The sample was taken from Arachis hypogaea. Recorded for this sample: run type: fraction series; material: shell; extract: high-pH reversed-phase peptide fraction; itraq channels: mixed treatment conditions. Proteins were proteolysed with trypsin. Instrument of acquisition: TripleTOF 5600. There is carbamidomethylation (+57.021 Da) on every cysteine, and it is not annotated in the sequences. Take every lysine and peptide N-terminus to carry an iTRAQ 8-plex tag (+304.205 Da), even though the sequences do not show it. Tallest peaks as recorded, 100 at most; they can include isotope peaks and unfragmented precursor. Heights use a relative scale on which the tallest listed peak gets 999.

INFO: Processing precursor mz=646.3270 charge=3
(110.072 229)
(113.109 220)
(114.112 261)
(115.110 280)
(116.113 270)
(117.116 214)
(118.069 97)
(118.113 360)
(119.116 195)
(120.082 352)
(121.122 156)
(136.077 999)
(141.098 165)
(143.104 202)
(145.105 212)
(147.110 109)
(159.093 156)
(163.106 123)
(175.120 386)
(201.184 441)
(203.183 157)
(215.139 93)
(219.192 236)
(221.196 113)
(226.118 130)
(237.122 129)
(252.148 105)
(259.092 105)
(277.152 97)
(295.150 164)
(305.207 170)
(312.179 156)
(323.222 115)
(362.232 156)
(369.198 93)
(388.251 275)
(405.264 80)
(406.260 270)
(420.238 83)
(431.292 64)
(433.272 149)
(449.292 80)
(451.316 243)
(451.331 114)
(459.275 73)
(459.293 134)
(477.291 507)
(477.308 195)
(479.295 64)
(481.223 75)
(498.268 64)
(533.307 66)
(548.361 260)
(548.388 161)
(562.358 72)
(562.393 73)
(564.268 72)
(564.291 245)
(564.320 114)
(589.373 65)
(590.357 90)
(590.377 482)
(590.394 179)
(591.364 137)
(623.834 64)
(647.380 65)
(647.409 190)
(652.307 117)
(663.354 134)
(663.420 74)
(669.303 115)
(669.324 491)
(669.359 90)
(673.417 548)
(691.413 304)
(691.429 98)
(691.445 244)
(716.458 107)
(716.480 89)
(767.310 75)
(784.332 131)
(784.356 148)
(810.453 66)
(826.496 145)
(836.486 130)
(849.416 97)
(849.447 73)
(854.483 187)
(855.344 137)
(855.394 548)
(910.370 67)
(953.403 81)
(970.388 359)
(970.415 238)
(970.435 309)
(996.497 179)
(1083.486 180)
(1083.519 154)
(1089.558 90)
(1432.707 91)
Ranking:
#1 TALTYIDADGNWHR (50%)
#2 TAITYIDADGNWHR (50%)
Neutral mass: 1935.959 Da
Peak identities, assuming the first:
| m/z | ion |
|---|---|
| 175.120 | y1 |
| 312.179 | y2 |
| 669.324 | y5 |
| 784.356 | y6 |
| 855.394 | y7 |
| 970.415 | y8 |
| 1083.486 | y9 |
| 406.260 | b1 |
| 477.291 | b2 |
| 590.377 | b3 |
| 691.429 | b4 |
| 854.483 | b5 |
| 295.150 | y2-NH3 |
| 481.223 | y3-NH3 |
| 652.307 | y5-NH3 |
| 767.310 | y6-NH3 |
| 953.403 | y8-NH3 |
| 459.293 | b2-H2O |
| 673.417 | b4-H2O |
| 836.486 | b5-H2O |
| 562.393 | a3 |
| 826.496 | a5 |
| 110.072 | imm. H |
| 136.077 | imm. Y |
| 159.093 | imm. W |
| 113.109 | reporter ion |
| 114.112 | reporter ion |
| 115.110 | reporter ion |
| 116.113 | reporter ion |
| 117.116 | reporter ion |
| 118.113 | reporter ion |
| 119.116 | reporter ion |
| 121.122 | reporter ion |